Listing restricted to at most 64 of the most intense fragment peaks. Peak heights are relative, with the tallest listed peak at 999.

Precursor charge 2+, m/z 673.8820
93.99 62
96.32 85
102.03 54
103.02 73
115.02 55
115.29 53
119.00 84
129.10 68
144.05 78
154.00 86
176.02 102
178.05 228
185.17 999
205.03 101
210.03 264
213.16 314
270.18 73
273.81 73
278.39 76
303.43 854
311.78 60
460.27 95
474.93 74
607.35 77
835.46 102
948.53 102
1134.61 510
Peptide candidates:
#1 LVGELEVFLAEK - 0.99
Elemental formula: C63H103N13O19 | Calculated monoisotopic mass: 1345.7493 Da | Precursor mass error: +0.1 ppm | Explained intensity: 49% | Cleavages seen: 6 of 11 | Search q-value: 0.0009 | Protein's organism: Drosophila virilis | Precursor neutral mass: 1345.749 Da
Identified fragments:
- 129.10: y1-H2O
- 185.17: a2
- 213.16: b2
- 270.18: b3
- 460.27: y4
- 607.35: y5
- 835.46: y7
- 948.53: y8
- 1134.61: y10

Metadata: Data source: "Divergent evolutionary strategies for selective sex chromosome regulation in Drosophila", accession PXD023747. The sample derives from Drosophila virilis. Recorded for this sample: treatment: FLAG-only control pull-down; extract: anti-FLAG affinity purification, on-bead tryptic digest. The proteins were cleaved with trypsin. Acquired on Q Exactive HF with HCD.